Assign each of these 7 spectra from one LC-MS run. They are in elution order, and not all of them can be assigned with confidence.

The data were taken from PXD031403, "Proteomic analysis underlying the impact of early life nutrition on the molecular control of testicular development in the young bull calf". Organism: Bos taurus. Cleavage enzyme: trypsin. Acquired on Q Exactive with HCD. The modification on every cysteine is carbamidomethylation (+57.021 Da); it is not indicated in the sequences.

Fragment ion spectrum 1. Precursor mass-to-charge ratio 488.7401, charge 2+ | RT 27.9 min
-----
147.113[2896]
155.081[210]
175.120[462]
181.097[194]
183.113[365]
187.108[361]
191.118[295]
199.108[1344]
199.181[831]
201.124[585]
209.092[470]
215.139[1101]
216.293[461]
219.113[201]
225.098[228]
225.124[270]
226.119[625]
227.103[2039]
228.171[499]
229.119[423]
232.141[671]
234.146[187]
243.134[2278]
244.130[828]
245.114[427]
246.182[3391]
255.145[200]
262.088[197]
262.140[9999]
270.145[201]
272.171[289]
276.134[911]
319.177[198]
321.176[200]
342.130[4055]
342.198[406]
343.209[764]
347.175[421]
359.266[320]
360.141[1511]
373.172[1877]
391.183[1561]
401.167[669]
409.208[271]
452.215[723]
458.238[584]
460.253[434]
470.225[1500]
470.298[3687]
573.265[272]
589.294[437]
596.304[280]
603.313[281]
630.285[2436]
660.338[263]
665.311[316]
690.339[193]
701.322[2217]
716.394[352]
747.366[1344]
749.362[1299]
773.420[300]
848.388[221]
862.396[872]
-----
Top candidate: EPGPFQSSK, 90%
Formula: C43H65N11O15; Matched intensity: 13%; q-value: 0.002
Fragment matches: 147.113 y1; 234.146 y2; 321.176 y3; 225.124 y4++; 596.304 y5; 347.175 y6++; 227.103 b2; 209.092 b2-H2O; 199.108 a2

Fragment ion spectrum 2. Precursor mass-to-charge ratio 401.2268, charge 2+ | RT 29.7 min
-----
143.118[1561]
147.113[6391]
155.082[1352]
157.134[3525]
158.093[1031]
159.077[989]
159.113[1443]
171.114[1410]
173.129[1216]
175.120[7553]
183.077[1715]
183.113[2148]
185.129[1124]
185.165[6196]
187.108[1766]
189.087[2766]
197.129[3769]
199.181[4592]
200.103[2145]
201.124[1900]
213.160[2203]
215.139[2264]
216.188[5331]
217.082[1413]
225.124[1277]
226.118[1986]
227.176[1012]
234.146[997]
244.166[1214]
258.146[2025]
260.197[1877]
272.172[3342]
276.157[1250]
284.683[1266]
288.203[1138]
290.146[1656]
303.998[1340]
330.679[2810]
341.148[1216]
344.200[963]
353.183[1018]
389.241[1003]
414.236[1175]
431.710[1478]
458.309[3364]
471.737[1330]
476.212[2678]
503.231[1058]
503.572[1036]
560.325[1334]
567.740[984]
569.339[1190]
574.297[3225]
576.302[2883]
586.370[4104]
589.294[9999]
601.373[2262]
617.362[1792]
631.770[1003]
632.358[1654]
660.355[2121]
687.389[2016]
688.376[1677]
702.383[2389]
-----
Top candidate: VILGEDR, 95%
Formula: C34H60N10O12; Matched intensity: 23%; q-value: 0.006
Fragment matches: 175.120 y1; 290.146 y2; 476.212 y4; 589.294 y5; 702.383 y6; 213.160 b2; 158.093 y1-NH3; 185.165 a2

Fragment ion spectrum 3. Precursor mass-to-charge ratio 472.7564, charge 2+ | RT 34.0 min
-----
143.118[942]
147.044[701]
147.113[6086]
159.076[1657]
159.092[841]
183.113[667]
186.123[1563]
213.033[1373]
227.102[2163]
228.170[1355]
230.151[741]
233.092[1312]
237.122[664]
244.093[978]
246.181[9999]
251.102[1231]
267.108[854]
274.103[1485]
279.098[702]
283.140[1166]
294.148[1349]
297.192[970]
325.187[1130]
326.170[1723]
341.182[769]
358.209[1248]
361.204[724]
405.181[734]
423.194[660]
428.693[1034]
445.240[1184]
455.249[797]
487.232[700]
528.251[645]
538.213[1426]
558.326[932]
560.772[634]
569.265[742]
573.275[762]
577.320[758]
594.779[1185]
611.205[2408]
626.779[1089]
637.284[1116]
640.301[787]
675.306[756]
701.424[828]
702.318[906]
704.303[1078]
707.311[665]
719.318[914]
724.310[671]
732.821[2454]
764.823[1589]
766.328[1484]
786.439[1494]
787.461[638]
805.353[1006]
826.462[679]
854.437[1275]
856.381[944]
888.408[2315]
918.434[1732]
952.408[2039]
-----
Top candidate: SADLLSPNK, 99%
Formula: C40H69N11O15; Matched intensity: 17%; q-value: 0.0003
Fragment matches: 147.113 y1; 358.209 y3; 445.240 y4; 558.326 y5; 786.439 y7; 159.076 b2; 274.103 b3; 341.182 y3-NH3
Further peaks fit a co-eluting peptide: YDGKWEVDEM[Oxidation]K (3+, m/z 472.54): 279.098 b2; 294.148 y2; 423.194 y3; 637.284 y5; 766.328 y6; 952.408 y7

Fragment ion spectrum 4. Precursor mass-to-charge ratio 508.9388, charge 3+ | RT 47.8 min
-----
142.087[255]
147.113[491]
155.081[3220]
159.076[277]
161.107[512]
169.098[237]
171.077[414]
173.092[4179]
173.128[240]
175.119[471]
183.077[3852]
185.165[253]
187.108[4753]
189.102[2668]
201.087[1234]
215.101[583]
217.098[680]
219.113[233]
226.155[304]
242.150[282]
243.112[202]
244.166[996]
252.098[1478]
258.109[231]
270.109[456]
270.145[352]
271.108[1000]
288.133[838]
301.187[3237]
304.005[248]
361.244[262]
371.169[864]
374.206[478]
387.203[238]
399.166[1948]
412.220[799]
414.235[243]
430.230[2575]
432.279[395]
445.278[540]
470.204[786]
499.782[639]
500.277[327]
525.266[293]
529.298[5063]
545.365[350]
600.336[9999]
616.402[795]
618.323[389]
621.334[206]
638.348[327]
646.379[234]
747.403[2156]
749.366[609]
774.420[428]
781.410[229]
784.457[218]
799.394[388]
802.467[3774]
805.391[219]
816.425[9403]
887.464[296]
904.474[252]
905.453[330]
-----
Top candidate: HIQELSGDSIGQIK, 60%
Fragment matches: 147.113 y1; 445.278 y4; 904.474 y9; 621.334 b5; 887.464 y9-NH3; 500.277 y10-H2O++

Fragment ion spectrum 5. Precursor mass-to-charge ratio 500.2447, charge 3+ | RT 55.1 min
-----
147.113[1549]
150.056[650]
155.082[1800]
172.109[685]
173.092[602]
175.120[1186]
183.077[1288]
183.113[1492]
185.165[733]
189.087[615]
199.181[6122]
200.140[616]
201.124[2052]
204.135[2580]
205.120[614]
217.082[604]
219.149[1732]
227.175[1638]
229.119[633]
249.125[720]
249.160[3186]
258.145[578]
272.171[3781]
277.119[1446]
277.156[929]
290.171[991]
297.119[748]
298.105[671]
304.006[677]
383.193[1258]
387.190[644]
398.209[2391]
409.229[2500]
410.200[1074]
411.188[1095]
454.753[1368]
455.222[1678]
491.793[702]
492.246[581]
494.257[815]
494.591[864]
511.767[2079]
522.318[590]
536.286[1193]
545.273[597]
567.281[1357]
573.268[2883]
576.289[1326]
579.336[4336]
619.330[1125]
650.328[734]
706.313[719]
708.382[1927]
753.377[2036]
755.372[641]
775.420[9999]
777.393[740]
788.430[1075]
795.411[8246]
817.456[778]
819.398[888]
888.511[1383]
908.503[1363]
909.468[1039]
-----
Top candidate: EAFELYDRVGDGK, 90%
Formula: C66H99N17O23; Matched intensity: 12%; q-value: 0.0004
Fragment matches: 147.113 y1; 204.135 y2; 455.222 y8++; 511.767 y9++; 576.289 y10++; 567.281 y10-H2O++; 183.077 b2-H2O; 173.092 a2
Further peaks fit a co-eluting peptide: QADLYISEGLHPR (3+, m/z 500.26): 175.120 y1; 272.171 y2; 409.229 y3; 522.318 y4; 579.336 y5; 708.382 y6; 795.411 y7

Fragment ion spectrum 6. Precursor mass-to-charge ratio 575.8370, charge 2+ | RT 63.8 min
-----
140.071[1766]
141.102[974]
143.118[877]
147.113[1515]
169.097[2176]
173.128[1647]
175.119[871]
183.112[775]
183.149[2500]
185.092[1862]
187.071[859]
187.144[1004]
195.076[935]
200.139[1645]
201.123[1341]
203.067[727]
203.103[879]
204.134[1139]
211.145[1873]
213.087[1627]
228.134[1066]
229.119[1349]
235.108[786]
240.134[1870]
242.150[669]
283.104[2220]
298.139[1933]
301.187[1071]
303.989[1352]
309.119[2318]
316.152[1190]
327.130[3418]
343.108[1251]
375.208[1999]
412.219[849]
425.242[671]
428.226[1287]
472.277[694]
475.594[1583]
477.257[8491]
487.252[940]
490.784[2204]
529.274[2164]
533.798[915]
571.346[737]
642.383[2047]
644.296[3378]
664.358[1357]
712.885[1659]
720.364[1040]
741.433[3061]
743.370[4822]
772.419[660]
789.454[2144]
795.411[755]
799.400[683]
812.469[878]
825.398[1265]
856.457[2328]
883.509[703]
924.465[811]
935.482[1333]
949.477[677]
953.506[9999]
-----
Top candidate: GIPAAPAVVPMK, 90%
Formula: C53H91N13O13S; Matched intensity: 10%; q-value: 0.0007
Fragment matches: 147.113 y1; 375.208 y3; 741.433 y7; 812.469 y8; 883.509 y9; 490.784 y10++; 143.118 a2

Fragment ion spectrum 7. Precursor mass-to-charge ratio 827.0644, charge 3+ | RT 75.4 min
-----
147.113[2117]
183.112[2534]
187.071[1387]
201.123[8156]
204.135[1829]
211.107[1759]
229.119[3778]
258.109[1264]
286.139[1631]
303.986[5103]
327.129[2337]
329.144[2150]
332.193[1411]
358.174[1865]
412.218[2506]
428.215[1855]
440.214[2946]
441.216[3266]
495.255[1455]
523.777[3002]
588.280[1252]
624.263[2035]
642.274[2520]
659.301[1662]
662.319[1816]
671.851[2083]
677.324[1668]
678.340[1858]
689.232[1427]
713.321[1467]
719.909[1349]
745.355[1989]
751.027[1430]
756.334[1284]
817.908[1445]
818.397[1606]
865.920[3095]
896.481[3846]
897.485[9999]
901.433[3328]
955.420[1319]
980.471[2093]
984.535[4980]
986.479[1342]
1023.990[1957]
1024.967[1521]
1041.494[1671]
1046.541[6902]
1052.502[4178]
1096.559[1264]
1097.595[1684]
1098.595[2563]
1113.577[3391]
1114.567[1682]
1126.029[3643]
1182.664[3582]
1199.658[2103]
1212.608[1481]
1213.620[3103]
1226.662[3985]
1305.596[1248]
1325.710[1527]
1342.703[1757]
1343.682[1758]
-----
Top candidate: ISNQSEPVADFNMPSALTQQSSK, 90%
Formula: C104H167N29O39S; Matched intensity: 19%; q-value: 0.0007
Fragment matches: 147.113 y1; 678.340 y6; 1046.541 y10; 523.777 y10++; 201.123 b2; 659.301 b6; 1041.494 b10; 183.112 b2-H2O; 642.274 b6-NH3